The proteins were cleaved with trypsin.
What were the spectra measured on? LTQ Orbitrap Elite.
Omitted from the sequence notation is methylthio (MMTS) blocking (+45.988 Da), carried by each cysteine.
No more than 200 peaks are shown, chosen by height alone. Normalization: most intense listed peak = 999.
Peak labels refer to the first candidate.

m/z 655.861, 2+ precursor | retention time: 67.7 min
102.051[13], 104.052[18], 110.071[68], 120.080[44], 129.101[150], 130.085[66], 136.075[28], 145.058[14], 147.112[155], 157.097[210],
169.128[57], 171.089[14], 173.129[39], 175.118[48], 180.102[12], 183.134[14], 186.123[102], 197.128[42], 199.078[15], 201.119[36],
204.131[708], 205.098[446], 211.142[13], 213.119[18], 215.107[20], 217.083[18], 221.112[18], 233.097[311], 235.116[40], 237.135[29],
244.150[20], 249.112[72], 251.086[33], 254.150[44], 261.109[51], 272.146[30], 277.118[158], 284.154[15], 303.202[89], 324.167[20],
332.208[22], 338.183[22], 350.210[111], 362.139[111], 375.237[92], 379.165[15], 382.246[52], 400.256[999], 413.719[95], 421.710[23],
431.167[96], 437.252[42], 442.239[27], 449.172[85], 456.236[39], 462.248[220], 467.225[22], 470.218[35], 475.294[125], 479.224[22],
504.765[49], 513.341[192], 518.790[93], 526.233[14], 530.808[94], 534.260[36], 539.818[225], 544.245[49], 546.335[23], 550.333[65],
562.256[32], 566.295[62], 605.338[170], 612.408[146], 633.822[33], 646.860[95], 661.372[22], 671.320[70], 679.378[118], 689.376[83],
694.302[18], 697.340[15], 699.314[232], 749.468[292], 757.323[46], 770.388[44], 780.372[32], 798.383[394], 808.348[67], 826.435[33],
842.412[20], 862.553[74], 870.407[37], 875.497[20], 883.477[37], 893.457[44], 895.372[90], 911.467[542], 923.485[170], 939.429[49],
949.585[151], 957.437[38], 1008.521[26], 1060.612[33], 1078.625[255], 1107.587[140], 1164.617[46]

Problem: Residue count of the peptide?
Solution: Its length is 12 residues.

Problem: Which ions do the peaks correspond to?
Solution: 147.112 [y1 +K], 303.202 [y3 +VG], 400.256 [y4 +P], 513.341 [y5 +I], 612.408 [y6 +V], 749.468 [y7 +H], 375.237 [y7(2+)], 862.553 [y8 +L], 949.585 [y9 +S], 475.294 [y9(2+)], 1078.625 [y10 +E], 539.818 [y10(2+)], 605.338 [y11(2+) +M], 233.097 [b2 +TM], 362.139 [b3 +E], 449.172 [b4 +S], 562.256 [b5 +L], 699.314 [b6 +H], 798.383 [b7 +V], 911.467 [b8 +I], 456.236 [b8(2+)], 1008.521 [b9 +P], 504.765 [b9(2+)], 1107.587 [b10 +V], 1164.617 [b11 +G], 129.101 [y1-18], 130.085 [y1-17], 186.123 [y2-18], 382.246 [y4-18], 1060.612 [y10-18], 530.808 [y10-18(2+)], 544.245 [b5-18], 780.372 [b7-18], 893.457 [b8-18], 205.098 [a2], 534.260 [a5], 671.320 [a6], 770.388 [a7], 883.477 [a8], 646.860 [parent-18(2+)], 157.097 [internal VG], 197.128 [internal PV], 217.083 [internal ES], 237.135 [internal HV], 254.150 [internal PVG], 338.183 [internal SLH], 437.252 [internal SLHV], 467.225 [internal ESLH], 104.052 [immonium M], 110.071 [immonium H]

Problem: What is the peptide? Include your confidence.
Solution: TMESLHVIPVGK
Estimated confidence: very high
Next best: none in contention

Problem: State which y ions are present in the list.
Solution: y1, y3, y4, y5, y6, y7, y8, y9, y10 and y11.